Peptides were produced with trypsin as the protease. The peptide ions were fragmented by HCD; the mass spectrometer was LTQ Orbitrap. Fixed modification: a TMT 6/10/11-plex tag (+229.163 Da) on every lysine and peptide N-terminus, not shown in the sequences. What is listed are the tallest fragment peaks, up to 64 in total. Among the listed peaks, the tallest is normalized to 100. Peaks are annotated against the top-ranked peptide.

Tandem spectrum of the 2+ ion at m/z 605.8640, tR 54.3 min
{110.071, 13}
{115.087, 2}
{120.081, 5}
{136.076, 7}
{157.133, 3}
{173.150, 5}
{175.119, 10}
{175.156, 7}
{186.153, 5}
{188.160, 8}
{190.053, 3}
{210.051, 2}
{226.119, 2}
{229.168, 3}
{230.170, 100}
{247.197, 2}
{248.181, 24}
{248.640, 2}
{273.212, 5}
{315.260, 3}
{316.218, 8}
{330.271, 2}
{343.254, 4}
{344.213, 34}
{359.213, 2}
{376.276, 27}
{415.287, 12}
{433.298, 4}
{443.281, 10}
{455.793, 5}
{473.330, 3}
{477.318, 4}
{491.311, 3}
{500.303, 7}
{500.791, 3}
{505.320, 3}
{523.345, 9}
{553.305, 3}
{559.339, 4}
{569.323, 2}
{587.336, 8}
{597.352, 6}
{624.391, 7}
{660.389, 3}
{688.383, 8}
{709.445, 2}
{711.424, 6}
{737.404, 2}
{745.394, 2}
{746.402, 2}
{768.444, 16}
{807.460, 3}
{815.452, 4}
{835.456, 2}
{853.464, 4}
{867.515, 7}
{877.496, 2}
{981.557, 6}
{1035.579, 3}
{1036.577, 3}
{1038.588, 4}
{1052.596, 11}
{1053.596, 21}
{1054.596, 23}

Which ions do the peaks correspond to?
230.170 → whole tag
344.213 → b1
376.276 → y1
768.444 → y5
415.287 → a2
443.281 → b2
523.345 → y2
316.218 → a1
688.383 → b5
587.336 → b4
867.515 → y6
624.391 → y3
500.303 → b3
711.424 → y4
597.352 → precursor-NH3^2
120.081 → Imm-F
559.339 → a4
660.389 → a5
807.460 → a6
569.323 → b4-H2O
835.456 → b6

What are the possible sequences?
NVGSTFK
Certainty: very high, 99%
Other contenders: none close

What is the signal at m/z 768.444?
For m/z 768.444, the assignment is y5: the last 5 residues (GSTFK), charge 1+.